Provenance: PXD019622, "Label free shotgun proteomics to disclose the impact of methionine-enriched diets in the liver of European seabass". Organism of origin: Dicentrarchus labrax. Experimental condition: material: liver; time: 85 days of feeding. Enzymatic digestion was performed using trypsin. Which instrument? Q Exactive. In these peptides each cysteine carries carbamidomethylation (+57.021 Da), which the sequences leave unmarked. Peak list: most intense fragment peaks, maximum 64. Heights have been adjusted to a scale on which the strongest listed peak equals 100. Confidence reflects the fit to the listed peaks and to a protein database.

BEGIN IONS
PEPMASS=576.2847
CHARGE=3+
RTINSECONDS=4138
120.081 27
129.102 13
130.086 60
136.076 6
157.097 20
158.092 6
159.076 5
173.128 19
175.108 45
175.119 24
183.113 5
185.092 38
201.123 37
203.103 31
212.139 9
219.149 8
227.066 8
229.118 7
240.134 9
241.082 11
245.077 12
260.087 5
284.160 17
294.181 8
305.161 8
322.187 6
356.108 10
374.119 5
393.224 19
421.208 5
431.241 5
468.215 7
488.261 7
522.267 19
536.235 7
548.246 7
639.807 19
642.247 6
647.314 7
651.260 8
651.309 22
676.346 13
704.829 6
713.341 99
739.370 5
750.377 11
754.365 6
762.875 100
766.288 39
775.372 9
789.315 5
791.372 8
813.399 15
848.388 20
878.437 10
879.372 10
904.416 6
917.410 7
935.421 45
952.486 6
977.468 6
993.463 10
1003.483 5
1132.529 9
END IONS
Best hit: TTVFERDQVEEAFR
Chance of being right: 99%
Alternative assignments: n/a
Modifications: none
Chemical formula: C75H115N21O26
Calculated monoisotopic mass: 1725.8322 Da
Precursor mass error: +0.0 ppm
Share of listed intensity explained: 60%
Cleavages seen: 12 of 13
Residues the ladder does not order: E5-R6
Matched peaks: 175.12: y1, 322.19: y2, 393.22: y3, 522.27: y4, 651.31: y5, 750.38: y6, 878.44: y7, 993.46: y8, 639.81: y10²⁺, 713.34: y11²⁺, 762.88: y12²⁺, 813.40: y13²⁺, 203.10: b2, 977.47: b8, 158.09: y1-NH3, 305.16: y2-NH3, 1132.53: y9-NH3, 704.83: y11-NH3²⁺, 754.37: y12-NH3²⁺, 185.09: b2-H2O, 284.16: b3-H2O, 175.11: a2, 173.13: internal TV-CO, 183.11: internal TV-H2O, 201.12: internal TV, 229.12: internal VE, 548.25: internal FERD, 120.08: Imm-F